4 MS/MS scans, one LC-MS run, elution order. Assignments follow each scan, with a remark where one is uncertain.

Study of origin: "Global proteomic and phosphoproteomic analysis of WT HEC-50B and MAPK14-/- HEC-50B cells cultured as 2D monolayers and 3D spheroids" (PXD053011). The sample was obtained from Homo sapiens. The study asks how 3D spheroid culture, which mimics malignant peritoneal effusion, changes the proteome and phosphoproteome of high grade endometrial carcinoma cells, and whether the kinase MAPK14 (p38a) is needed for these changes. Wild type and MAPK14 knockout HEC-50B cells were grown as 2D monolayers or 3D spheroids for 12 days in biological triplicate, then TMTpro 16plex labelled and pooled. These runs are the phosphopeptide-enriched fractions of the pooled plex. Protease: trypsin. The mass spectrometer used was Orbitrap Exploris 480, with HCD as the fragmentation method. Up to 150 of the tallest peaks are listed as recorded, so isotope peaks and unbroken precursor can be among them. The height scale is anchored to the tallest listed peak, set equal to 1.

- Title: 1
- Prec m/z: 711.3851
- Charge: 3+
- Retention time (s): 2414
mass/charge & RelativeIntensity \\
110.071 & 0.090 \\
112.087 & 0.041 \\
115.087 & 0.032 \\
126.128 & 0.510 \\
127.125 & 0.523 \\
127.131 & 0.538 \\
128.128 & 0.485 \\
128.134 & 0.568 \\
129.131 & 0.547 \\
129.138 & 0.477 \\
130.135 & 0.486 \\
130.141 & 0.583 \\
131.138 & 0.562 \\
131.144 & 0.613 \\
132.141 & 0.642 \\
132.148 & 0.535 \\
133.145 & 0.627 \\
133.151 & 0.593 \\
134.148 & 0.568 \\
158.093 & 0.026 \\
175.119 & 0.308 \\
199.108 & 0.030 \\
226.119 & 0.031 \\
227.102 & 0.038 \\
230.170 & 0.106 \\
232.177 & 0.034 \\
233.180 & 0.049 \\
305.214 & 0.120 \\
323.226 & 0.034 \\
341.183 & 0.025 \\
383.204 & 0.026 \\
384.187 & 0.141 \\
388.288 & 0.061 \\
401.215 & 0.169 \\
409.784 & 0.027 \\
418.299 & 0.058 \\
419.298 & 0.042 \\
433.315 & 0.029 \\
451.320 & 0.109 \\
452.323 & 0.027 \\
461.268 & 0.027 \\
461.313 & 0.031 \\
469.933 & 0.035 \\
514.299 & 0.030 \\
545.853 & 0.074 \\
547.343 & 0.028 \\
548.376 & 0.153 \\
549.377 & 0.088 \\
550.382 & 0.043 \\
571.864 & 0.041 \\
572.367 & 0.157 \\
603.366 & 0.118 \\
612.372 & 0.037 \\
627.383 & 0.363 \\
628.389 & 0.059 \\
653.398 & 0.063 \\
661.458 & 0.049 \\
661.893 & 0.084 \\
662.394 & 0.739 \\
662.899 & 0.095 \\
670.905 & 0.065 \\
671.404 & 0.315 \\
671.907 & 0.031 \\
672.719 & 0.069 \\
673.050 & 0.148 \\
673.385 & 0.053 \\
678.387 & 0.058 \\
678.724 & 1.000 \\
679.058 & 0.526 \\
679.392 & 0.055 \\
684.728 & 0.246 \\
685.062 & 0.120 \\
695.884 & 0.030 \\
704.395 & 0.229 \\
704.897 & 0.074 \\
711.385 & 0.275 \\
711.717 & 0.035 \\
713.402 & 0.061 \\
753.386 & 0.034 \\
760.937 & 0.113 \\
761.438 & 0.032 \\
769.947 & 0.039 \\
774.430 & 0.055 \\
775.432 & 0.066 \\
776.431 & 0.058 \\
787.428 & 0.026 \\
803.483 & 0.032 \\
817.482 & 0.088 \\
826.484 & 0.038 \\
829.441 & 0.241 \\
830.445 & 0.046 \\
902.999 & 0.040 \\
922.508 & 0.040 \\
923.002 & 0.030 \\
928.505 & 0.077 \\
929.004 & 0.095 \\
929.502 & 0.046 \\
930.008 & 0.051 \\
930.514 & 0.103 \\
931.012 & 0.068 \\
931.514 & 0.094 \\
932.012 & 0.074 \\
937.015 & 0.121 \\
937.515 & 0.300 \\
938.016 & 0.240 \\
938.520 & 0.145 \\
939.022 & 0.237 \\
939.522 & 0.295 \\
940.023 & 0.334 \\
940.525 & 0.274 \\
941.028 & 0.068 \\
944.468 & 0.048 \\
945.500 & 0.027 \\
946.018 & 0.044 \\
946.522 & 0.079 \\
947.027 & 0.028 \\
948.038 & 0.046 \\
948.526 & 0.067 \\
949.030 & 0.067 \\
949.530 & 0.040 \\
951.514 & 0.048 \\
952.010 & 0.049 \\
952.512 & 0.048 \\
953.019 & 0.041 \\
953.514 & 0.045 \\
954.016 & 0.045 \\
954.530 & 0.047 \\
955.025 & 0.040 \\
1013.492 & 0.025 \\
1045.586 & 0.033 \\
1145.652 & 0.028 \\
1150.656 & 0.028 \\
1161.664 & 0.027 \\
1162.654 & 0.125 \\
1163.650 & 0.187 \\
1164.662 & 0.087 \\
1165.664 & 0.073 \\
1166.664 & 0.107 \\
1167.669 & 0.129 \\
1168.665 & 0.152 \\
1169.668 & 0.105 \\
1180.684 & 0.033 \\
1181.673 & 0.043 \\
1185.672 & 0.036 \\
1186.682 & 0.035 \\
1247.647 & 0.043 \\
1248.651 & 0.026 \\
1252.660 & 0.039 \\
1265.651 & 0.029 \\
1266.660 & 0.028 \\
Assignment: (+304.21)-RK(+304.21)QS(+79.97)DSDLIPER
Probability correct: 99%
Elemental formula: C75[13C]14H153N22[15N]4O31P; Matched intensity: 60%; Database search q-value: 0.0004; Stretches of unproven order: K2-S4, S6-D7, P10-E11
Peaks accounted for: 175.119 = y_1, 401.215 = y_3, 514.299 = y_4, 627.383 = y_5, 829.441 = y_7, 944.468 = y_8, 461.313 = b_1, 753.386 = b_7^2, 158.093 = y_1-NH3, 383.204 = y_3-H2O, 384.187 = y_3-NH3, 1013.492 = y_9-H3PO4, 787.428 = y_11-H3PO4^2, 545.853 = b_4-H3PO4^2, 603.366 = b_5-H3PO4^2, 704.395 = b_7-H3PO4^2, 760.937 = b_8-H3PO4^2, 817.482 = b_9-H3PO4^2, 678.724 = precursor-H3PO4^3, 711.385 = precursor^3, 112.087 = imm R-NH3, 305.214 = tag ion, 126.128 = reporter, 127.125 = reporter, 127.131 = reporter, 128.128 = reporter, 128.134 = reporter, 129.131 = reporter, 129.138 = reporter, 130.135 = reporter, 130.141 = reporter, 131.138 = reporter, 131.144 = reporter, 132.141 = reporter, 132.148 = reporter, 133.145 = reporter, 133.151 = reporter, 134.148 = reporter, 628.389 = y_5 iso1, 679.058 = precursor-H3PO4^3 iso1, 679.392 = precursor-H3PO4^3 iso2, 704.897 = b_7-H3PO4^2 iso1, 711.717 = precursor^3 iso1, 761.438 = b_8-H3PO4^2 iso1, 830.445 = y_7 iso1

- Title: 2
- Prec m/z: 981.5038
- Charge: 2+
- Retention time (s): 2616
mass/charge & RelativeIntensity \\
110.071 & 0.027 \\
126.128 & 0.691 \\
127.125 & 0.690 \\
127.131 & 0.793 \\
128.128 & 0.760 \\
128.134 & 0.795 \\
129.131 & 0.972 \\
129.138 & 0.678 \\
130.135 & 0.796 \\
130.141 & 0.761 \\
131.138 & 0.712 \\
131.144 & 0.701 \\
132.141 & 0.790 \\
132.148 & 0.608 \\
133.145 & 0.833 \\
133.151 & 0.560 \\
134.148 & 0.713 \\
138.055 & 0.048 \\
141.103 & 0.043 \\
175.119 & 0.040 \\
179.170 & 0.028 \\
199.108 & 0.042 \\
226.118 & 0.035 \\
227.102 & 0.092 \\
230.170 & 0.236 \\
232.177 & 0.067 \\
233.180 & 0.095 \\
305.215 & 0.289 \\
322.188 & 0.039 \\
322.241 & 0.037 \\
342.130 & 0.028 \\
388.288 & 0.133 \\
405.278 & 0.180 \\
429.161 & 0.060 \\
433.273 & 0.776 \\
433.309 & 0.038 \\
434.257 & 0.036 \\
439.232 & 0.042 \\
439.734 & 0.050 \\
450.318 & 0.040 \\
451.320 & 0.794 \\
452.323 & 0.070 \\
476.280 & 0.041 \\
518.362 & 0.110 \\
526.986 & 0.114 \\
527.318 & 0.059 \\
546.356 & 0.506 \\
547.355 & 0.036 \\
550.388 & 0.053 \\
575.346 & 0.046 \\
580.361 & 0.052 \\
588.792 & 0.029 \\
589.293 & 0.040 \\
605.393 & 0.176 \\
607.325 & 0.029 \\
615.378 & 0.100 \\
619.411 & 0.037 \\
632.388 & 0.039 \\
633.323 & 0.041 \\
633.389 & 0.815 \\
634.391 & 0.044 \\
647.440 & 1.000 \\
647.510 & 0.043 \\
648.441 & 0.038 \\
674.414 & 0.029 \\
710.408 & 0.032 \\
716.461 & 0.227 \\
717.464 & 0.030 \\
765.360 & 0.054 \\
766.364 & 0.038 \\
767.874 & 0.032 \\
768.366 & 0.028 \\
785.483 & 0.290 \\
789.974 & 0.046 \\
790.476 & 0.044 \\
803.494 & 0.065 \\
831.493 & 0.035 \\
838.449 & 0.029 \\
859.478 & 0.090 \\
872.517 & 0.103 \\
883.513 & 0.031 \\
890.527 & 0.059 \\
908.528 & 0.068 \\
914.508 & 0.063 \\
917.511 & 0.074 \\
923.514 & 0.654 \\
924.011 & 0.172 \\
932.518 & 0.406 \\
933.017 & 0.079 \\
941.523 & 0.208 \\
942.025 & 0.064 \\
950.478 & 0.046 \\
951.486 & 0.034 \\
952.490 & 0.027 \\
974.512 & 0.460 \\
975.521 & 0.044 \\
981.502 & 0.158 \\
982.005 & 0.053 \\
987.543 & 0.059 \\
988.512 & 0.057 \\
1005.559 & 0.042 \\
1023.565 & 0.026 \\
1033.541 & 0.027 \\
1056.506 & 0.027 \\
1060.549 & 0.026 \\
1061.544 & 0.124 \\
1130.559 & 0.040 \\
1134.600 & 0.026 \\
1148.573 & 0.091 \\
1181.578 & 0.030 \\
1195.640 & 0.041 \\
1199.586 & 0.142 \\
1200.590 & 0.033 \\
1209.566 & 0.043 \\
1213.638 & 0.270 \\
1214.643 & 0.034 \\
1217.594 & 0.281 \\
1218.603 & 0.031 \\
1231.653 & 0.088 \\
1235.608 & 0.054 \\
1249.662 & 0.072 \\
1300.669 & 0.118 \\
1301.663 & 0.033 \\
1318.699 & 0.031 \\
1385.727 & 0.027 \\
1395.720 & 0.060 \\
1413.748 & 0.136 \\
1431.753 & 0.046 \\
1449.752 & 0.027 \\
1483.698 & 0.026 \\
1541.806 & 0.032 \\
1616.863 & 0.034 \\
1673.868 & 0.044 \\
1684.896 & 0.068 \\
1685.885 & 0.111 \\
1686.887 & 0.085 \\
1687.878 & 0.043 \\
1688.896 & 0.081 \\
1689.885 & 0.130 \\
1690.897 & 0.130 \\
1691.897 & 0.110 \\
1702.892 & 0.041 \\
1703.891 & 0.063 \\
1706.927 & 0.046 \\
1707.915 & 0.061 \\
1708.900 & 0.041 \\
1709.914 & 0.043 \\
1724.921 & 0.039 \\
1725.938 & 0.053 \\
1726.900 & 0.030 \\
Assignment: (+304.21)-QLSPEDSSS(+79.97)PVK(+304.21)
Probability correct: 99%
Elemental formula: C69[13C]14H139N16[15N]4O31P; Matched intensity: 75%; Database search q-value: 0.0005; Stretches of unproven order: P4-E5
Peaks accounted for: 451.320 = y_1, 550.388 = y_2, 647.440 = y_3, 433.273 = b_1, 546.356 = b_2, 633.389 = b_3, 859.478 = b_5, 974.512 = b_6, 1061.544 = b_7, 1148.573 = b_8, 433.309 = y_1-H2O, 716.461 = y_4-H3PO4, 803.494 = y_5-H3PO4, 890.527 = y_6-H3PO4, 1005.559 = y_7-H3PO4, 1134.600 = y_8-H3PO4, 1231.653 = y_9-H3PO4, 1431.753 = y_11-H3PO4, 615.378 = b_3-H2O, 1130.559 = b_8-H2O, 1217.594 = b_9-H3PO4, 405.278 = a_1, 518.362 = a_2, 605.393 = a_3, 831.493 = a_5, 1033.541 = a_7, 932.518 = precursor-H3PO4^2, 981.502 = precursor^2, 199.108 = int(PE-CO), 227.102 = int(PE), 342.130 = int(PED), 429.161 = int(SPED), 305.215 = tag ion, 126.128 = reporter, 127.125 = reporter, 127.131 = reporter, 128.128 = reporter, 128.134 = reporter, 129.131 = reporter, 129.138 = reporter, 130.135 = reporter, 130.141 = reporter, 131.138 = reporter, 131.144 = reporter, 132.141 = reporter, 132.148 = reporter, 133.145 = reporter, 133.151 = reporter, 134.148 = reporter, 452.323 = y_1 iso1, 547.355 = b_2 iso1, 634.391 = b_3 iso1, 648.441 = y_3 iso1, 717.464 = y_4-H3PO4 iso1, 933.017 = precursor-H3PO4^2 iso1, 975.521 = b_6 iso1, 982.005 = precursor^2 iso1, 1218.603 = b_9-H3PO4 iso1

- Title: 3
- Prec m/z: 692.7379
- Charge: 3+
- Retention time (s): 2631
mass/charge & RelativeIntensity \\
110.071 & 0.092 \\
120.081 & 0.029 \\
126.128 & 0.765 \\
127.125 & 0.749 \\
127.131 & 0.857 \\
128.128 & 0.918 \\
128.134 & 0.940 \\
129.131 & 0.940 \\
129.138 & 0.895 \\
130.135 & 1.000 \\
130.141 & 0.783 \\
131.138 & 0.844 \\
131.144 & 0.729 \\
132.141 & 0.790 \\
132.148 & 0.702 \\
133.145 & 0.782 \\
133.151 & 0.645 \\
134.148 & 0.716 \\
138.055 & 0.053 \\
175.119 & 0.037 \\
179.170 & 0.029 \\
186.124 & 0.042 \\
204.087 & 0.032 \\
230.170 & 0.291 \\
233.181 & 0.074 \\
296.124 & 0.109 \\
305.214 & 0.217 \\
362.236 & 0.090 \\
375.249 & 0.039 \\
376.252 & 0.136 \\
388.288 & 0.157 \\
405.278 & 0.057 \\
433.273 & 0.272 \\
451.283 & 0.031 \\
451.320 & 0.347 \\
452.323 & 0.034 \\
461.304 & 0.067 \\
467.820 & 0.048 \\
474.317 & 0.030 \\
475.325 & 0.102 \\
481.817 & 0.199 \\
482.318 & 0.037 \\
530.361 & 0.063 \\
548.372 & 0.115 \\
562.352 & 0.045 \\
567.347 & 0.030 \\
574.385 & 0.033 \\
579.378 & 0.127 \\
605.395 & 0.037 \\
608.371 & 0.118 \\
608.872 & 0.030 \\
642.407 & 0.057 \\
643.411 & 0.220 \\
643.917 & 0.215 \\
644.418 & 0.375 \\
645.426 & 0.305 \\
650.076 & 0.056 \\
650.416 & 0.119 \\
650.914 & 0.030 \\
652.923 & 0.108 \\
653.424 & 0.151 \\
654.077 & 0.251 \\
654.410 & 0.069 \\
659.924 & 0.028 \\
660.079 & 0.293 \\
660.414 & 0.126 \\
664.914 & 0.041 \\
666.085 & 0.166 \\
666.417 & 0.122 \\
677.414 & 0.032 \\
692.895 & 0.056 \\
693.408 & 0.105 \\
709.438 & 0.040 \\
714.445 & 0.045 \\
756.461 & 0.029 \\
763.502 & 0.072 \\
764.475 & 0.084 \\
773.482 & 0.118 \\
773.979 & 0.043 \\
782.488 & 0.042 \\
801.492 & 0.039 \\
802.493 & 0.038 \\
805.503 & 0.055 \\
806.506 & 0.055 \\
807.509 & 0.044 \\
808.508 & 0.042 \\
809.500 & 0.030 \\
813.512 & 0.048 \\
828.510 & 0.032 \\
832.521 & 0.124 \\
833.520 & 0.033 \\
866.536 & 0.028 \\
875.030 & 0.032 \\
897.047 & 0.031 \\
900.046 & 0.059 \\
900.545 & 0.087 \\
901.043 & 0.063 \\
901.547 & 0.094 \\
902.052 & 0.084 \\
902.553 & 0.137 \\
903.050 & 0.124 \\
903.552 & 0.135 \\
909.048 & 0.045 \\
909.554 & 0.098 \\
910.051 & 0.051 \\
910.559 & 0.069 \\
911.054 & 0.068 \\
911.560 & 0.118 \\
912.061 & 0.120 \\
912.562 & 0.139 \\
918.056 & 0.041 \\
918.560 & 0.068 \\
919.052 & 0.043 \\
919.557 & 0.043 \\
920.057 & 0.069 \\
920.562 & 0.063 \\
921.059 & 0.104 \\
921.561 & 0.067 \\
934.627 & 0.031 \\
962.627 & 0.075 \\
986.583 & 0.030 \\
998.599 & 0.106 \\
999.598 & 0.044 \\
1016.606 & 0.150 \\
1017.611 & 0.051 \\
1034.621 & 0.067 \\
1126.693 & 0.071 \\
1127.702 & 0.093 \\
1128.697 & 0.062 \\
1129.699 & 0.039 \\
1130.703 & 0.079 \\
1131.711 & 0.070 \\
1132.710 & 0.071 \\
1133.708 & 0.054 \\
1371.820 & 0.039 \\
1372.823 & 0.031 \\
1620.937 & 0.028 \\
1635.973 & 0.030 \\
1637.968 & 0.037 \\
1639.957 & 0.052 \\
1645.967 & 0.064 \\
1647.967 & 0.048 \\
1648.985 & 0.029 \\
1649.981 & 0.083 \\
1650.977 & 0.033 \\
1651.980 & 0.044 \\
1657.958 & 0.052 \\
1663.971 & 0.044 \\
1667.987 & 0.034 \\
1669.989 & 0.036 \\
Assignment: (+304.21)-GAPK(+304.21)PSS(+79.97)LAQK(+304.21)
Probability correct: 80%
Not ruled out: (+304.21)-GAPK(+304.21)PS(+79.97)SLAQK(+304.21) [15%]
Positional isomers that this scan does not fully resolve.
Peaks accounted for (first sequence): 451.320 = y_1, 579.378 = y_2, 650.416 = y_3, 763.502 = y_4, 362.236 = b_1, 433.273 = b_2, 962.627 = b_4, 481.817 = b_4^2, 562.352 = y_2-NH3, 832.521 = y_5-H3PO4, 1016.606 = y_7-H3PO4, 773.482 = y_9-H3PO4^2, 608.371 = b_7-H3PO4^2, 664.914 = b_8-H3PO4^2, 405.278 = a_2, 934.627 = a_4, 660.079 = precursor-H3PO4^3, 714.445 = int(PK(+304.21)PS), 305.214 = tag ion, 126.128 = reporter, 127.125 = reporter, 127.131 = reporter, 128.128 = reporter, 128.134 = reporter, 129.131 = reporter, 129.138 = reporter, 130.135 = reporter, 130.141 = reporter, 131.138 = reporter, 131.144 = reporter, 132.141 = reporter, 132.148 = reporter, 133.145 = reporter, 133.151 = reporter, 134.148 = reporter, 452.323 = y_1 iso1, 482.318 = b_4^2 iso1, 608.872 = b_7-H3PO4^2 iso1, 660.414 = precursor-H3PO4^3 iso1, 773.979 = y_9-H3PO4^2 iso1, 833.520 = y_5-H3PO4 iso1, 1017.611 = y_7-H3PO4 iso1

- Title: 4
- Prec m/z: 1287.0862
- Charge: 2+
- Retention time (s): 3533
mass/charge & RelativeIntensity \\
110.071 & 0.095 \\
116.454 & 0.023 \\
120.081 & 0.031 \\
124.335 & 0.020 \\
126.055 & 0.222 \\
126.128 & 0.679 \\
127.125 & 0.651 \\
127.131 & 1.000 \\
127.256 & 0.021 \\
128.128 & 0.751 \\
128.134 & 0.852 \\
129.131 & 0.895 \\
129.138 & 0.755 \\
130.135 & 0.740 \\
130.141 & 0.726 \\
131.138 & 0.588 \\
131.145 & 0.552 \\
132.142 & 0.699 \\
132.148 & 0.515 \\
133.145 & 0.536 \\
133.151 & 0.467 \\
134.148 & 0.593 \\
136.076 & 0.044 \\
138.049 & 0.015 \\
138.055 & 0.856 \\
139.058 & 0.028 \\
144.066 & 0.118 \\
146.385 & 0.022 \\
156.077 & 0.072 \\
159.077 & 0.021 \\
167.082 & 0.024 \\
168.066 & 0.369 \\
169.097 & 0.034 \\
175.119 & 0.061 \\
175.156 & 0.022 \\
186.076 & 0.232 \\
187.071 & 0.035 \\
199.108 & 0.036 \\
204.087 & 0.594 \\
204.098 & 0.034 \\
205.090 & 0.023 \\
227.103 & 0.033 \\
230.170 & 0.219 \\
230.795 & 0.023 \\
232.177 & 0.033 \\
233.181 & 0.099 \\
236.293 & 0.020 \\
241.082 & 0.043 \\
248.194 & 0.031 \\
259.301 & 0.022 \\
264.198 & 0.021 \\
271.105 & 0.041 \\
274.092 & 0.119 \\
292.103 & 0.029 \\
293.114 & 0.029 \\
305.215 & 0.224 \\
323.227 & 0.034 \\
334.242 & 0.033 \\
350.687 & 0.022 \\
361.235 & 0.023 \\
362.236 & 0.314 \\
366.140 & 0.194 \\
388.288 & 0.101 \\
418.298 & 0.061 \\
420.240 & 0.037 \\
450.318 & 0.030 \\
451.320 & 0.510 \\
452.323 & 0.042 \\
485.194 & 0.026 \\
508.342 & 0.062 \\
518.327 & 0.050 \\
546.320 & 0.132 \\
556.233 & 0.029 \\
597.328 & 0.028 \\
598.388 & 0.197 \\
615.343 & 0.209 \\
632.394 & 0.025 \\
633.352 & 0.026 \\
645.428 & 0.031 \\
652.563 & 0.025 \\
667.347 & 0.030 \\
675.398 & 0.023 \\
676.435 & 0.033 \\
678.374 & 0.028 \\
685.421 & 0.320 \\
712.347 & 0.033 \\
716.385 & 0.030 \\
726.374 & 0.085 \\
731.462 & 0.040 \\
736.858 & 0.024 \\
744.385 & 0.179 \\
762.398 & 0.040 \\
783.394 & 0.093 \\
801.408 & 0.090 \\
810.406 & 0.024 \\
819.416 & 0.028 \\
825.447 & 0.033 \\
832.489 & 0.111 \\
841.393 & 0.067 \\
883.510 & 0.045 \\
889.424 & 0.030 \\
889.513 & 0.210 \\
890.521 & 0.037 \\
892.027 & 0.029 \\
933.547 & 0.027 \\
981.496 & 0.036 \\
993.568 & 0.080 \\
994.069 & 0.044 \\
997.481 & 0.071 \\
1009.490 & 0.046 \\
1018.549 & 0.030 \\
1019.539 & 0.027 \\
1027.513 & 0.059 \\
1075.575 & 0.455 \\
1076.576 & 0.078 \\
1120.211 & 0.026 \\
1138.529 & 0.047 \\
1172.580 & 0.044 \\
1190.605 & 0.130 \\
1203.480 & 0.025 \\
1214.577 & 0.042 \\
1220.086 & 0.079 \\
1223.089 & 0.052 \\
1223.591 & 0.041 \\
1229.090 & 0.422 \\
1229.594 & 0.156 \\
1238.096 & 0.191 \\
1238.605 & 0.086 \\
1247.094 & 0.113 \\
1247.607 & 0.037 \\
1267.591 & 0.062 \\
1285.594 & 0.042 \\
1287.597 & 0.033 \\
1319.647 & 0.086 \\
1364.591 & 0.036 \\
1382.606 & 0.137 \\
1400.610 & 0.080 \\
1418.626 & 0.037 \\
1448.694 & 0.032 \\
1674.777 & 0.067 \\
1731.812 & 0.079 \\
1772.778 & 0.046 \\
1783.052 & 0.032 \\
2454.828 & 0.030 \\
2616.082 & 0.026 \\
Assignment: (+304.21)-GPSS(+79.97)EGPEEEDGEGFSFK(+304.21)
Probability correct: 99%
Elemental formula: C96[13C]14H164N21[15N]4O43P; Matched intensity: 68%; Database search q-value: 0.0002; Stretches of unproven order: P2-S3, S4-E5, P7-E8
Peaks accounted for: 451.320 = y_1, 598.388 = y_2, 685.421 = y_3, 832.489 = y_4, 889.513 = y_5, 1018.549 = y_6, 1075.575 = y_7, 1190.605 = y_8, 1319.647 = y_9, 1448.694 = y_10, 1674.777 = y_12, 1731.812 = y_13, 362.236 = b_1, 546.320 = b_3, 1172.580 = y_8-H2O, 615.343 = b_4-H3PO4, 744.385 = b_5-H3PO4, 801.408 = b_6-H3PO4, 1027.513 = b_8-H3PO4, 1400.610 = b_11-H3PO4, 334.242 = a_1, 518.327 = a_3, 1238.096 = precursor-H3PO4^2, 120.081 = imm F, 305.215 = tag ion, 126.128 = reporter, 127.125 = reporter, 127.131 = reporter, 128.128 = reporter, 128.134 = reporter, 129.131 = reporter, 129.138 = reporter, 130.135 = reporter, 130.141 = reporter, 131.138 = reporter, 131.145 = reporter, 132.142 = reporter, 132.148 = reporter, 133.145 = reporter, 133.151 = reporter, 134.148 = reporter, 452.323 = y_1 iso1, 890.521 = y_5 iso1, 1076.576 = y_7 iso1, 1238.605 = precursor-H3PO4^2 iso1